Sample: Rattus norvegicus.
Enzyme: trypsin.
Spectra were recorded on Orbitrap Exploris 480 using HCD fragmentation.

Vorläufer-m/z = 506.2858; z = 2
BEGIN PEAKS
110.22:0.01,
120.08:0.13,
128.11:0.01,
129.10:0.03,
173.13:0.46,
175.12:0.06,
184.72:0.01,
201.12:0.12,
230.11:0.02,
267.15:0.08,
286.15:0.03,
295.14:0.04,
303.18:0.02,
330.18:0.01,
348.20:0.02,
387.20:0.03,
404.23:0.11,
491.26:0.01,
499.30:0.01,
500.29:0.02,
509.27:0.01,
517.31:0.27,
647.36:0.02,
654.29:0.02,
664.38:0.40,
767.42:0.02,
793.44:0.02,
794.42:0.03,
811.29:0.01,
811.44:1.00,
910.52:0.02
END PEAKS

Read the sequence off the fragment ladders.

The precursor ion at m/z 506.2858 carries charge 2+, so its neutral mass is 1010.557 Da.

y series, C-terminal residue first, counted from water plus a proton (19.018):
y1 175.12: +156.10 = R
y2 303.18: +128.06 = Q
y3 404.23: +101.05 = T
y4 517.31: +113.08 = L/I
y5 664.38: +147.07 = F
y6 811.44: +147.06 = F
y7 910.52: +99.08 = V
How far from the last y ion to MH+? 101.04 = T

b-ion series, N-terminus onward, starting at 1.007 (a proton):
b2 201.12: +200.11 = maybe L/I + S, or T + V; order not shown
b3 348.20: +147.08 = F

For the matched peptide, TVFFLTQR, the calculated mass is 1010.555 Da. The masses do not tell L from I, so that choice is not read from the ladders.

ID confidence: firm
Fragment matches:
  120.08 F immonium
  173.13 a2
  175.12 y1
  201.12 b2
  230.11 int TQ
  267.15 int FF-CO
  286.15 y2-NH3
  295.14 int FF
  303.18 y2
  330.18 b3-H2O
  348.20 b3
  387.20 y3-NH3
  404.23 y3
  499.30 y4-H2O
  500.29 y4-NH3
  517.31 y4
  647.36 y5-NH3
  664.38 y5
  793.44 y6-H2O
  794.42 y6-NH3
  811.44 y6
  910.52 y7